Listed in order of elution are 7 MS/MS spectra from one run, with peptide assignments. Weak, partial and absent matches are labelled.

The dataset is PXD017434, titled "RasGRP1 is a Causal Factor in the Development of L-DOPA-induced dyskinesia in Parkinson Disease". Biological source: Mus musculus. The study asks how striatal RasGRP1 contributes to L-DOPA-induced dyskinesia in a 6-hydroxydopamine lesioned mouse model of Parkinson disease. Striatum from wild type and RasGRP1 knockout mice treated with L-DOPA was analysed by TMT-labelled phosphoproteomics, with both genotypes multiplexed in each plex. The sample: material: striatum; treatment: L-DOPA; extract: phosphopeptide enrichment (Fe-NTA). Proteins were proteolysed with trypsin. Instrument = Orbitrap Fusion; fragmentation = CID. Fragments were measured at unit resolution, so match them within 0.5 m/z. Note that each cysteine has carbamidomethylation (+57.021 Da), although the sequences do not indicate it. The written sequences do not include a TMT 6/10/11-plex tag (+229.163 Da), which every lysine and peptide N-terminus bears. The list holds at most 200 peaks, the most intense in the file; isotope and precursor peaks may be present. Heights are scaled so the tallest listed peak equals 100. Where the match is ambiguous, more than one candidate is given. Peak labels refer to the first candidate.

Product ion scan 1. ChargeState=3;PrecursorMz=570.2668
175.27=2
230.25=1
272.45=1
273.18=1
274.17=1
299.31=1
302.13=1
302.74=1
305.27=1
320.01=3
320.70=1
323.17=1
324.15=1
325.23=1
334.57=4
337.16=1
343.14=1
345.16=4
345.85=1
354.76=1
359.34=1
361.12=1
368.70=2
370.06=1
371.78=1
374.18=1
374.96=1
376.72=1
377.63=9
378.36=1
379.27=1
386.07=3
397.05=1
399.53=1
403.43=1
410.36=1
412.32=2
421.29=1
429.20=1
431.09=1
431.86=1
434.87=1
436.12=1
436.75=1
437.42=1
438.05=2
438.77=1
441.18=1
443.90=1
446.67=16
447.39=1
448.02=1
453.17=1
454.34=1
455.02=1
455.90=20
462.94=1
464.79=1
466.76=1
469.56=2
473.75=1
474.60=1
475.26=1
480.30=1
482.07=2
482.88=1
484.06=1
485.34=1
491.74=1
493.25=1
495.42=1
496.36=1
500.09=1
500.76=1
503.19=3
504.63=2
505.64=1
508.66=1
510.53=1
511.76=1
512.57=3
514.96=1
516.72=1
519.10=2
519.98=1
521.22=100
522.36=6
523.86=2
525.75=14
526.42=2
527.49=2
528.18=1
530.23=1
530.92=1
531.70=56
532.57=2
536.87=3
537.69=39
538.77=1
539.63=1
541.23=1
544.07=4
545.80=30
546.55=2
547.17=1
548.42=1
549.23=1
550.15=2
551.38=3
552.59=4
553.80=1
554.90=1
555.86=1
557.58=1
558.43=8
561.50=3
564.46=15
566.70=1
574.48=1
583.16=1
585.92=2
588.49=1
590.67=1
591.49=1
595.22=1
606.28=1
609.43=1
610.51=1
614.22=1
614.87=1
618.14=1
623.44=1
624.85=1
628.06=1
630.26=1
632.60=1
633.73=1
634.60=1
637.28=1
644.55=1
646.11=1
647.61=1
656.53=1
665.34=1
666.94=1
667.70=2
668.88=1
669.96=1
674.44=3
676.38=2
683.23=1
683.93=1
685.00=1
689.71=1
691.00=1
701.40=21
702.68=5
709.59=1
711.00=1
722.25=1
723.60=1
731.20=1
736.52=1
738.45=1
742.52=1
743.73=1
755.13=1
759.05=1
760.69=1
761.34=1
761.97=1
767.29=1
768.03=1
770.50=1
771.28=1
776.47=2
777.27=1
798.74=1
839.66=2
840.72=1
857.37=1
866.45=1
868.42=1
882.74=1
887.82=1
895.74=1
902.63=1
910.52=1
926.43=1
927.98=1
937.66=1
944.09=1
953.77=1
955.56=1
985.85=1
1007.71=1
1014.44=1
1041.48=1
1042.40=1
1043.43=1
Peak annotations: precursor-H3PO4^3+ at 537.69, y7 at 701.40, b7-H3PO4^2+ or y13^3+ at 455.90, precursor-H2O^3+ at 564.46, b5^2+ at 377.63, b1 at 345.16, y5 at 503.19
Best candidate: DQGHSSS[Phospho]PTGSLAR (0.70); else DQGHSS[Phospho]SPTGSLAR (0.15); else DQGHS[Phospho]SSPTGSLAR (0.10)
Same sequence; the site is what is uncertain.
Taxon: Mus musculus

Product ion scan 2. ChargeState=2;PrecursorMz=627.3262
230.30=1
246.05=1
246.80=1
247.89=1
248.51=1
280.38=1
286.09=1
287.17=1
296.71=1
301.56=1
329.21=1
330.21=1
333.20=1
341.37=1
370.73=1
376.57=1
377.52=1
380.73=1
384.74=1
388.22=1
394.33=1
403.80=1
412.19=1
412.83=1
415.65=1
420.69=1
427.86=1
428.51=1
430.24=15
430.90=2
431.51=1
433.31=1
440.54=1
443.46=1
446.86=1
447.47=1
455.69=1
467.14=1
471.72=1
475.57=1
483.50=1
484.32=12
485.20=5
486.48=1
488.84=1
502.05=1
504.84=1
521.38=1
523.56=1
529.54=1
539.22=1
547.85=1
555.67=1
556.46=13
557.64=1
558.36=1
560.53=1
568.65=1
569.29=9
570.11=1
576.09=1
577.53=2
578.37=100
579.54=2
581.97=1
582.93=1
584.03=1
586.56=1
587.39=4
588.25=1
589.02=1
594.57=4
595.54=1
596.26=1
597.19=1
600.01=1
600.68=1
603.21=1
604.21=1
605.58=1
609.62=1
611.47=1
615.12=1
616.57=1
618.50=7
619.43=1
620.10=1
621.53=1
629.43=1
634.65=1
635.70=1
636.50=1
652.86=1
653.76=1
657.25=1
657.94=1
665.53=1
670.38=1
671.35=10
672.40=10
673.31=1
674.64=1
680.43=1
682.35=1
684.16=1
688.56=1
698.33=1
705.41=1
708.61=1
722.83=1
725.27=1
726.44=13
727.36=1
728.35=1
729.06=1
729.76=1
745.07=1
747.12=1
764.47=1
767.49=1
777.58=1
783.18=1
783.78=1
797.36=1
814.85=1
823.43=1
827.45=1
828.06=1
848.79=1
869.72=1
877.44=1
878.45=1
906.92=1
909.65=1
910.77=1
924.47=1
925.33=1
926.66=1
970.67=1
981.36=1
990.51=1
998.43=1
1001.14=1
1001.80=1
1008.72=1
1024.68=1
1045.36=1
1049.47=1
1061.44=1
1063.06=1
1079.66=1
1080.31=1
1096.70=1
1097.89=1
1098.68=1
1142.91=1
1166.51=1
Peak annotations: precursor-H3PO4^2+ at 578.37, y4 at 430.24, b5-H3PO4 at 726.44, b3 at 556.46, precursor-H2O^2+ at 618.50, b5-H3PO4 M+1 at 727.36, b3 M+1 at 557.64
Best candidate: VVQTS[Phospho]PSAR (0.85)
Modified residues: phosphorylation on S5
Precursor error: -0.1 ppm
Taxon: Mus musculus
Residues the ladder does not order: V1-Q3, T4-S5, P6-R9

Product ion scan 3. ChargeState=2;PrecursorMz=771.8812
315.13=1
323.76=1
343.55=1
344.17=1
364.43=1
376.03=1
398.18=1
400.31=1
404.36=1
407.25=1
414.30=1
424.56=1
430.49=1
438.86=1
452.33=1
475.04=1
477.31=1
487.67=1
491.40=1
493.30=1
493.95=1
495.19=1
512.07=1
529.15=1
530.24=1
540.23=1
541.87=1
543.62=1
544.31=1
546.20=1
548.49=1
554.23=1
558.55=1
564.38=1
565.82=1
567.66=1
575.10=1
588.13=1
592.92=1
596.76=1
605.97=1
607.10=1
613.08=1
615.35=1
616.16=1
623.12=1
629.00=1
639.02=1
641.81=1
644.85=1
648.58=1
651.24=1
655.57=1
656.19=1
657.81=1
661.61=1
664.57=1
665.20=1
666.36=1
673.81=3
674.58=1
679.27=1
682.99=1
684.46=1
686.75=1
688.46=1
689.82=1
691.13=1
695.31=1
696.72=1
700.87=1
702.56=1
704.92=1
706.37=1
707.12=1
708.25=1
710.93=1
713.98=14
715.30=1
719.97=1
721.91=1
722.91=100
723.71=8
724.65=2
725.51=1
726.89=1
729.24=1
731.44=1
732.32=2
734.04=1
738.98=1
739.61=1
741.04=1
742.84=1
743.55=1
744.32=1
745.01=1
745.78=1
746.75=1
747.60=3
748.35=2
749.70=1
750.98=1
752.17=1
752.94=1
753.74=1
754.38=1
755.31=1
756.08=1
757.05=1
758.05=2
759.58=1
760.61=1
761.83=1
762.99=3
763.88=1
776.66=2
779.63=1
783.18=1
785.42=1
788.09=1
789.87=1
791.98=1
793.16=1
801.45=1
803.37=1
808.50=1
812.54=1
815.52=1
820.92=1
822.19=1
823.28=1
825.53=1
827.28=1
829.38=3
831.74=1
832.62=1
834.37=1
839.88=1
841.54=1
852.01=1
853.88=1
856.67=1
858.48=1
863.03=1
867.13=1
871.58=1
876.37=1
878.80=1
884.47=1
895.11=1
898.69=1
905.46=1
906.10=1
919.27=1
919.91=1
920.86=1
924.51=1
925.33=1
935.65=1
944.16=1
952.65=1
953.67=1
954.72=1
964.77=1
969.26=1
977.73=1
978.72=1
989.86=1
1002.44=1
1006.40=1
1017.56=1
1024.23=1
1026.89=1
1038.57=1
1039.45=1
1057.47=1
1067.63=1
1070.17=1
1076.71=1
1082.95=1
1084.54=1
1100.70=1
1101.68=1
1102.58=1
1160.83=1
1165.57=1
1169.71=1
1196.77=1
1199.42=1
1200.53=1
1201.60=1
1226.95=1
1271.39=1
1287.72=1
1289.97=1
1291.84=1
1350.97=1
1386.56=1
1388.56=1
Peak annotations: precursor-H3PO4^2+ at 722.91, y6-H2O or b6 at 713.98, precursor-H2O^2+ at 762.99, y7 at 829.38
Best candidate: LSGGAVPSAS[Phospho]MTR (0.25); else LSGGAVPS[Phospho]ASMTR (0.20); else LSGGAVPSASMT[Phospho]R (0.10)
Same sequence; the site is what is uncertain.

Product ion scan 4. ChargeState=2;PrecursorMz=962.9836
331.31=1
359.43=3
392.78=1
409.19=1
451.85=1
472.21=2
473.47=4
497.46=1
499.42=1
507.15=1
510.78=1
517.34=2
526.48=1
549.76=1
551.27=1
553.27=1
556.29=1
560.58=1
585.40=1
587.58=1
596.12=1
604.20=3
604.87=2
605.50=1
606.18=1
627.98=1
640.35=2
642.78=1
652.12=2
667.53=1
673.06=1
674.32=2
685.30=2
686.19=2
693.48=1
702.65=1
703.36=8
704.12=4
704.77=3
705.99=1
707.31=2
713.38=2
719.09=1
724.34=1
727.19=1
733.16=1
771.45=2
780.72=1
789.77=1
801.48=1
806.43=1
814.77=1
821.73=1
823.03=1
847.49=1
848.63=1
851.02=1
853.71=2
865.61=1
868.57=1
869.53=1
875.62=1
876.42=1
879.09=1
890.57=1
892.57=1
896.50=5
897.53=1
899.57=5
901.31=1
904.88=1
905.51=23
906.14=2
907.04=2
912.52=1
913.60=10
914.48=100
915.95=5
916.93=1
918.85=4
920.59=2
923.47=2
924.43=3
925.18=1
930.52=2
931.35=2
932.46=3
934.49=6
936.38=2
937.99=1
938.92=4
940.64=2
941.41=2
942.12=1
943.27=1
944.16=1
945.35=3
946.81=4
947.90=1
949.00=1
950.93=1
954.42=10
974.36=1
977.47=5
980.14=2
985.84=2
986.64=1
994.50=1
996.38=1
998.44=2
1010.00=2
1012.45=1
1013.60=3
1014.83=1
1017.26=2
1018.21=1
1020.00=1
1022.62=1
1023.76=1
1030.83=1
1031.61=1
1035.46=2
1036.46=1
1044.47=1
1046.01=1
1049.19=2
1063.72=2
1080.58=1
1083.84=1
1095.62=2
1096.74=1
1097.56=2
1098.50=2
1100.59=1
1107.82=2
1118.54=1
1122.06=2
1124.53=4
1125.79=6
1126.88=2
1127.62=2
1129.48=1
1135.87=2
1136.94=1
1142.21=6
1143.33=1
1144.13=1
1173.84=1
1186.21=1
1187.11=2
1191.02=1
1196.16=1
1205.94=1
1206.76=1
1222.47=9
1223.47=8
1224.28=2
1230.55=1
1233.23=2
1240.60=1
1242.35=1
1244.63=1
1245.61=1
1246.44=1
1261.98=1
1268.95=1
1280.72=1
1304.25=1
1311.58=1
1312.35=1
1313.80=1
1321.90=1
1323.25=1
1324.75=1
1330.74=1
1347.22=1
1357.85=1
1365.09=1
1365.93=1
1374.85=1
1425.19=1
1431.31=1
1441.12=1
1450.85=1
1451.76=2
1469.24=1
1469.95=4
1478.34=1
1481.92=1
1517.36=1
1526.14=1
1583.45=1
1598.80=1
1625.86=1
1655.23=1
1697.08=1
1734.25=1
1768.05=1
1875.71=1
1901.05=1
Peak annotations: b7 at 913.60, y12 at 1222.47, b5 at 703.36, b7-NH3 at 896.50, y12-H3PO4 at 1124.53, y14^2+ at 704.77, y3 at 359.43, b4 at 604.20, b7-NH3 M+1 at 897.53
Best candidate: VTSSVPLPSGGTSS[Phospho]PSR (0.70); else VTSSVPLPSGGTS[Phospho]SPSR (0.10); else VTSSVPLPSGGTSSPS[Phospho]R (0.05); else VTSSVPLPSGGT[Phospho]SSPSR (0.05)
Same sequence; the site is what is uncertain.
Taxon: Mus musculus

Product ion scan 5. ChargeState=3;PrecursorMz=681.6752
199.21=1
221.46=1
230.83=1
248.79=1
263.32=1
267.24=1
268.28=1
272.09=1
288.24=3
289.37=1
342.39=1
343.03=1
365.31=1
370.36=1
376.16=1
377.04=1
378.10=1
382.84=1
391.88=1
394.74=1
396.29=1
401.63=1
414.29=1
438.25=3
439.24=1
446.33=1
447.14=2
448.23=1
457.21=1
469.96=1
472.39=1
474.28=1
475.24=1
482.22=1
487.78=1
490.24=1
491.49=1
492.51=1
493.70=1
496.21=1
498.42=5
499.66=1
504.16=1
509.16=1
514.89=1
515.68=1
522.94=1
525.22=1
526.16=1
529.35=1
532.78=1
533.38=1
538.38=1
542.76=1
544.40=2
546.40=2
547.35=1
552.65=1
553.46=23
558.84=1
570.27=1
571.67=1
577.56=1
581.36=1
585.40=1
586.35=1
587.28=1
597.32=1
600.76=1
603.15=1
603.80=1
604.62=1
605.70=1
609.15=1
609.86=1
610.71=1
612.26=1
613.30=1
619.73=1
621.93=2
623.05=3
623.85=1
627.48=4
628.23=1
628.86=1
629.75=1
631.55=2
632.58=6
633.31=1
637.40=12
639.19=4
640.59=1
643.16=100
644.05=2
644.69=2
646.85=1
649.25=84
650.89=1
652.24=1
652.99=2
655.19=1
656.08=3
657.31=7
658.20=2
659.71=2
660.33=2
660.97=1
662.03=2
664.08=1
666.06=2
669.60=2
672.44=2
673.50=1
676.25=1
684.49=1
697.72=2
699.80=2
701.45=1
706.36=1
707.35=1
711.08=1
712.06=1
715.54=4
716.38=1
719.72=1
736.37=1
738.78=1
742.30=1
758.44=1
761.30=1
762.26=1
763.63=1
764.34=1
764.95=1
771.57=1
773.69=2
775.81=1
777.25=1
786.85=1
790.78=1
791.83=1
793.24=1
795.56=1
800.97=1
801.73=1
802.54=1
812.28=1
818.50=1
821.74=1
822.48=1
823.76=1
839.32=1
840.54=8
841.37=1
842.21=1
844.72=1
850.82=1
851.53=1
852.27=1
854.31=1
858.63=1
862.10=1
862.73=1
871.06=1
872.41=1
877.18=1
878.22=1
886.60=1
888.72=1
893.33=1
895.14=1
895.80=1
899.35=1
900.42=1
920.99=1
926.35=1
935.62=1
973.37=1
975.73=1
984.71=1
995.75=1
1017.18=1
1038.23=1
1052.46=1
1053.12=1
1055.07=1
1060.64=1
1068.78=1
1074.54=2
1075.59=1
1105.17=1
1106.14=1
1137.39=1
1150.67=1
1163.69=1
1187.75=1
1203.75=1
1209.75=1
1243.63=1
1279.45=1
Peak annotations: precursor-H3PO4^3+ at 649.25, y9^2+ or b3-NH3 at 553.46, b6-H3PO4 at 840.54, y4 at 498.42, y5 at 627.48, y7-H2O^2+ at 438.25, y2 at 288.24, b10-H3PO4^2+ at 659.71, b10-H2O^2+ at 699.80, b6-H3PO4 M+1 at 841.37
Best candidate: LNINSS[Phospho]PDEHEPLLR (0.60); else LNINS[Phospho]SPDEHEPLLR (0.40)
Same sequence; the site is what is uncertain.
Taxon: Mus musculus

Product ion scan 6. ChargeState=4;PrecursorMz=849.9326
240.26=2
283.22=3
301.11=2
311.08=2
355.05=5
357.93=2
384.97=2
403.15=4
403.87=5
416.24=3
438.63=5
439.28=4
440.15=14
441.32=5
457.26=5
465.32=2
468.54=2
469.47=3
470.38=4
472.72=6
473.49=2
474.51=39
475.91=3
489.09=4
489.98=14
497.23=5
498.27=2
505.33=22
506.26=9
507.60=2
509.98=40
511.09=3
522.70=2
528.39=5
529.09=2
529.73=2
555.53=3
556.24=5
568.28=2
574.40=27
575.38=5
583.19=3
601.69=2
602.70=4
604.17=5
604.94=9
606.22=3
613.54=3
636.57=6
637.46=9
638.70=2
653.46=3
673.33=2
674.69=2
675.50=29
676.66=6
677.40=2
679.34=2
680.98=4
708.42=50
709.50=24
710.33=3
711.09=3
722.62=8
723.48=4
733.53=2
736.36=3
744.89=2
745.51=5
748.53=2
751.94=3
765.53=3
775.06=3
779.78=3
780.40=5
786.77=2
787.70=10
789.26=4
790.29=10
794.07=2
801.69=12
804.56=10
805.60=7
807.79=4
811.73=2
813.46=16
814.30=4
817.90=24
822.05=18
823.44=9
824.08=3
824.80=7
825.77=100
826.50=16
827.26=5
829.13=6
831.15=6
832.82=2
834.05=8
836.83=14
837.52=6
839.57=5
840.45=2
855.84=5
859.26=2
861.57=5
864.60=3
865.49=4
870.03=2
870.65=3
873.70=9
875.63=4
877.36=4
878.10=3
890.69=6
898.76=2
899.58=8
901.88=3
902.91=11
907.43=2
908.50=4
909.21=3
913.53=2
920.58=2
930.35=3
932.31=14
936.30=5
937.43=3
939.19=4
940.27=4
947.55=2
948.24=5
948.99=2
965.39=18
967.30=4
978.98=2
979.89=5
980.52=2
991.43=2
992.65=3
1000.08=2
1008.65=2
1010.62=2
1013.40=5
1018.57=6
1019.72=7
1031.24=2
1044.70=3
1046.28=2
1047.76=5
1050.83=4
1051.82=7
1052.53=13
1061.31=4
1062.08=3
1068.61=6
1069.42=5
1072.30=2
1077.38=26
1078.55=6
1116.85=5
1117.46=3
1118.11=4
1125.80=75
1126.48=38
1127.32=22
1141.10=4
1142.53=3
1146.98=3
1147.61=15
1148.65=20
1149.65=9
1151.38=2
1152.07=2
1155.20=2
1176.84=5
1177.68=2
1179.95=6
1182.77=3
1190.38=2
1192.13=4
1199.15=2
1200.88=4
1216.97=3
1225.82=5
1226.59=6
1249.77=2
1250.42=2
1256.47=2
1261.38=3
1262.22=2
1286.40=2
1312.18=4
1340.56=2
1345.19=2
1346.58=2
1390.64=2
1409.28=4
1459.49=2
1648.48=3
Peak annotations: precursor-H3PO4^4+ at 825.77, y20^2+ at 1125.80, b6 at 708.42, b10^2+ at 509.98, b9^2+ at 474.51, y4 at 675.50, b11^2+ at 574.40, y19^2+ at 1077.38, b6 M+1 at 709.50, y2 at 505.33, b16-H2O^2+ at 813.46, b11 at 1147.61, y7-NH3 at 1052.53, b5 at 637.46, y2 M+1 at 506.26, y11^2+ or b14^2+ at 722.62, b10 at 1018.57, y4 M+1 at 676.66
Best candidate: APAPAAPAAAEPQAEAPAAAASSEQS[Phospho]VAVKE (0.60); else APAPAAPAAAEPQAEAPAAAAS[Phospho]SEQSVAVKE (0.20); else APAPAAPAAAEPQAEAPAAAASS[Phospho]EQSVAVKE (0.15)
Same sequence; the site is what is uncertain.
Taxon: Mus musculus

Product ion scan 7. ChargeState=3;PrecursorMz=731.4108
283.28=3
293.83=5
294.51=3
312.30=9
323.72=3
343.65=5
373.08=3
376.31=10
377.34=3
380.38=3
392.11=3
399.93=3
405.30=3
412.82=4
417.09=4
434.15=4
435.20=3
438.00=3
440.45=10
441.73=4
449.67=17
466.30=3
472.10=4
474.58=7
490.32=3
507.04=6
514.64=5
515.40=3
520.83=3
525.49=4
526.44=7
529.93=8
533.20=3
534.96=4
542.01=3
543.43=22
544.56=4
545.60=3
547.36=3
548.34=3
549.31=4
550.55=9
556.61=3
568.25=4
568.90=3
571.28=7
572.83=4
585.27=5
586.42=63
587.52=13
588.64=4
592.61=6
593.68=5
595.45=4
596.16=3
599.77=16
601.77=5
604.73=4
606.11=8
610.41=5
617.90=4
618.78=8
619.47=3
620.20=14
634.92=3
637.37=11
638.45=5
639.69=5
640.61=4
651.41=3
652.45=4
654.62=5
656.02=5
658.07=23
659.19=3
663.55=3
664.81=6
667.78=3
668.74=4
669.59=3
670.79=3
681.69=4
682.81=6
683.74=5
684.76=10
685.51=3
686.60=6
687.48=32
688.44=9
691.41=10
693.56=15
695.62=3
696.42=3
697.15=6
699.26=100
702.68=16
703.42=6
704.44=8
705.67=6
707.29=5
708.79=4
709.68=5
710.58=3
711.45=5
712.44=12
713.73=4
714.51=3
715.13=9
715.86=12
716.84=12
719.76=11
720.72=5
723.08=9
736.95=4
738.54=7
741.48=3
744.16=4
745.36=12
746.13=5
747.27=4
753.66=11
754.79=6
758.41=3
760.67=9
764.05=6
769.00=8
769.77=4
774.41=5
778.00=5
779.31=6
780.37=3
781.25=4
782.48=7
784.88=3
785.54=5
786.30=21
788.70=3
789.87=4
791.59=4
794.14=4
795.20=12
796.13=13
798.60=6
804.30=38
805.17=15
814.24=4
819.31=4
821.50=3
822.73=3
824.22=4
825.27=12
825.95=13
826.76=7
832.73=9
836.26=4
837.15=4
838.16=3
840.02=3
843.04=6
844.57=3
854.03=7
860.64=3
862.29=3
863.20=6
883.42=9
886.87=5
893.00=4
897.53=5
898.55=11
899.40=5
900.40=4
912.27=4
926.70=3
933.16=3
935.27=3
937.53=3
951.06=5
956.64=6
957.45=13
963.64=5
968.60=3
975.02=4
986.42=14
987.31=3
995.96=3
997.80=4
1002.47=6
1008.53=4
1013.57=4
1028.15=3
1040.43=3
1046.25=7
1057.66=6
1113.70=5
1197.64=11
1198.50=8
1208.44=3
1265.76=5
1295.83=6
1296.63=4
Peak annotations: y3 at 586.42, b13^2+ at 804.30, y4 at 687.48, b3 at 543.43, y3 M+1 at 587.52, b10-H3PO4 at 1197.64, b12^2+ at 753.66, y1 at 376.31, y10^2+ at 684.76, y4 M+1 at 688.44, b10-H3PO4 M+1 at 1198.50, b8 at 1057.66, b7 at 956.64, b3 M+1 at 544.56, y1 M+1 at 377.34
Best candidate: ISLPGQMTGT[Phospho]PITPLK (0.90); else ISLPGQMT[Phospho]GTPITPLK (0.10)
Same sequence; the site is what is uncertain.
Modified residues: phosphorylation on T10
Precursor error: +0.6 ppm
Taxon: Mus musculus
Residues the ladder does not order: I1-L3, P4-Q6, G9-I12, P14-L15